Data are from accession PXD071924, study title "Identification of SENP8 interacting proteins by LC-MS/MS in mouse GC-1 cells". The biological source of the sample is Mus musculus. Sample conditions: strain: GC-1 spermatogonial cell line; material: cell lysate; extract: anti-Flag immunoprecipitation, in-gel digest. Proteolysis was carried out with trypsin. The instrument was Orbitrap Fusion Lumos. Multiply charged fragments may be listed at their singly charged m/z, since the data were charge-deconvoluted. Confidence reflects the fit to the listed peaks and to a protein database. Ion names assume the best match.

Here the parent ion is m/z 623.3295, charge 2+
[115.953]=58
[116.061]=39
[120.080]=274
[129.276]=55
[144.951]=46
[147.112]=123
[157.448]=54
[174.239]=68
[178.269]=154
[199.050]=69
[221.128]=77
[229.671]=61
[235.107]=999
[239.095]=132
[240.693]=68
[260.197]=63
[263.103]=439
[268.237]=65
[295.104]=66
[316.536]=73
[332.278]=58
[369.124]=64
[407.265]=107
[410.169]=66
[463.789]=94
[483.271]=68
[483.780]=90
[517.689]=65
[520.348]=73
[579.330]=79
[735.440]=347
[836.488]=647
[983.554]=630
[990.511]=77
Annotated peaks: 147.112 -> y1 | 260.197 -> y2 | 407.265 -> y3 | 520.348 -> y4 | 735.440 -> y6 | 836.488 -> y7 | 983.554 -> y8 | 263.103 -> b2 | 410.169 -> b3 | 483.271 -> y8-H2O^2 | 235.107 -> a2 | 120.080 -> immonium F
Proposed peptide: DFFTTNLFLK [99%]
Molecular formula: C61H88N12O16
Theoretical neutral mass: 1244.6441 Da
Precursor mass error: +0.3 ppm
Explained intensity: 70%
Bonds covered: 7 of 9
Organism: Mus musculus
Neutral mass: 1244.644 Da